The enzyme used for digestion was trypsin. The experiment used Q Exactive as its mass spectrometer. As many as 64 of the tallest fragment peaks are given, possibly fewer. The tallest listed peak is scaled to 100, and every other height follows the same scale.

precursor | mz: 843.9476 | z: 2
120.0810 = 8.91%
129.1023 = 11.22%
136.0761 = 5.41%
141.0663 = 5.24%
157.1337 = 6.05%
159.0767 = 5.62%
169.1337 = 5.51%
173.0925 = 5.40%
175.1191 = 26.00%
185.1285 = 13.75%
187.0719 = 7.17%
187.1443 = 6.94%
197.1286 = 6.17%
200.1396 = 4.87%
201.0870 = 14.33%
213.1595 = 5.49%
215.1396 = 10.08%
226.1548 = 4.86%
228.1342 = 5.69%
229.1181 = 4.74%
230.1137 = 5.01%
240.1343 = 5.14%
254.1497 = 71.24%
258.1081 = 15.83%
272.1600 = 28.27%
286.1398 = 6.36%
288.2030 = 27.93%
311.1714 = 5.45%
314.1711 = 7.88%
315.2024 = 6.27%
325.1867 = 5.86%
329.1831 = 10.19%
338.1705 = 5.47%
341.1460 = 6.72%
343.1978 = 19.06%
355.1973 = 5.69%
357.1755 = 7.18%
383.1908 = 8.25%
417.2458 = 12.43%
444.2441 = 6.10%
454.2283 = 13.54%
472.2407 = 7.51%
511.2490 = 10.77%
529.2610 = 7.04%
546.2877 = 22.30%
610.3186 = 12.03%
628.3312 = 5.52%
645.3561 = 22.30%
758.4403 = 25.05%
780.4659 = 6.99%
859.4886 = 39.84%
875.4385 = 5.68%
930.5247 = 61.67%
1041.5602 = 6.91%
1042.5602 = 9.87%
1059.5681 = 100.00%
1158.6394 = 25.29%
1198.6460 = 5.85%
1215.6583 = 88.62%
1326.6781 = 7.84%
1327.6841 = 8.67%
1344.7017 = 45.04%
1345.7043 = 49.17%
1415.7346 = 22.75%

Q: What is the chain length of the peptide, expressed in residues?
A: It contains 16 residues.

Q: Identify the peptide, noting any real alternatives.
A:
- GTLAEGVEATLVEELR	99%

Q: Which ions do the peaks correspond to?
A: 1059.5681 y9 | 1215.6583 y11 | 254.1497 b3-H2O | 930.5247 y8 | 1345.7043 y12 M+1 | 1344.7017 y12 | 859.4886 y7 | 272.1600 b3 | 288.2030 y2 | 175.1191 y1 | 1158.6394 y10 | 758.4403 y6 | 1415.7346 y13 | 546.2877 y4 | 645.3561 y5 | 343.1978 b4 | 258.1081 internal-AEG | 201.0870 internal-AE | 185.1285 internal-LA | 454.2283 b5-H2O | 417.2458 y3 | 610.3186 b7-H2O | 511.2490 b6-H2O | 215.1396 internal-TL | 1327.6841 y12-NH3 | 314.1711 internal-LAE | 472.2407 b5 | 357.1755 internal-AEGV | 187.0719 internal-EG | 529.2610 b6 | 187.1443 internal-TL-CO | 1041.5602 y9-H2O | 286.1398 internal-EGV | 315.2024 a4 | 197.1286 internal-TL-H2O | 444.2441 a5 | 157.1337 internal-LA-CO | 325.1867 b4-H2O | 159.0767 b2 | 628.3312 b7 | 213.1595 internal-LV | 173.0925 internal-AT | 141.0663 b2-H2O | 229.1181 internal-VE

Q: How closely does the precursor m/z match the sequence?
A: We calculate m/z 843.9491, so the error is -1.7 ppm.

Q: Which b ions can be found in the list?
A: b2, b3, b4, b5, b6 and b7.